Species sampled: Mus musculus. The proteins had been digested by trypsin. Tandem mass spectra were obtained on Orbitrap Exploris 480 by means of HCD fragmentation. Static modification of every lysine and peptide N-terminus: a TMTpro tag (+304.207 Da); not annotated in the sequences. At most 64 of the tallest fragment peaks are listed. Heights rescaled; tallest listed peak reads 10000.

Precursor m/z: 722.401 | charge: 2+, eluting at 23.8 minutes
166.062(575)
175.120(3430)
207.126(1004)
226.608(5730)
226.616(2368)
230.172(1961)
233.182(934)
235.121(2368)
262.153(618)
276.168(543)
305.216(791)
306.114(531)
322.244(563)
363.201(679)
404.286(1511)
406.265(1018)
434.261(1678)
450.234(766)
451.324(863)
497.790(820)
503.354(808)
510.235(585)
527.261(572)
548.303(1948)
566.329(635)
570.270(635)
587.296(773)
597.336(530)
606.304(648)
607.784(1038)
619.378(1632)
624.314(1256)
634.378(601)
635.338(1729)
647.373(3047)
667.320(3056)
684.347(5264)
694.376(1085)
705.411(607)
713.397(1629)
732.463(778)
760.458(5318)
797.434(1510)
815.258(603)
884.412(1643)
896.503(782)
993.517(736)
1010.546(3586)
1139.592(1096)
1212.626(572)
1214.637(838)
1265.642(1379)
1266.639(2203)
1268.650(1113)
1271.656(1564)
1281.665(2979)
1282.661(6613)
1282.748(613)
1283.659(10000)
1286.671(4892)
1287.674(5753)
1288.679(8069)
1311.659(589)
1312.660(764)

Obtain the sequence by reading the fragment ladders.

Charge 2+ and m/z 722.401 put the neutral mass of the precursor at 1442.787 Da.

Stepping through the y ions from the C-terminus, beginning from water plus a proton (19.018):
y1 175.120: +156.102 = R
y2 262.153: +87.033 = S
y3 363.201: +101.048 = T
y4 450.234: +87.033 = S
y5 587.296: +137.062 = H
y6 684.347: +97.051 = P
y7 797.434: +113.087 = L/I
y8 896.503: +99.069 = V
y9 1010.546: +114.043 = N
Taking the last y ion from MH+ leaves 433.25 = E with the terminal +304.21

b series (read from the N-terminus; start 1.007, a proton):
b1 434.261: +433.254 = E with the terminal +304.21
b2 548.303: +114.042 = N
b3 647.373: +99.070 = V
b4 760.458: +113.085 = L/I

With a calculated mass of 1442.780 Da, ENVLPHSTSR is the matched peptide. The steps do not tell L from I, so the letters chosen there are not shown by the ladders.

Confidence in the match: 0.99
What each peak is: 175.12 = y1; 262.15 = y2; 305.22 = whole tag; 363.20 = y3; 406.27 = a1; 434.26 = b1; 450.23 = y4; 497.79 = b6++; 510.24 = PHSTS internal; 548.30 = b2; 570.27 = y5-NH3; 587.30 = y5; 619.38 = a3; 647.37 = b3; 667.32 = y6-NH3; 684.35 = y6; 713.40 = prec-H2O++; 732.46 = a4; 760.46 = b4; 797.43 = y7; 896.50 = y8; 993.52 = y9-NH3; 1010.55 = y9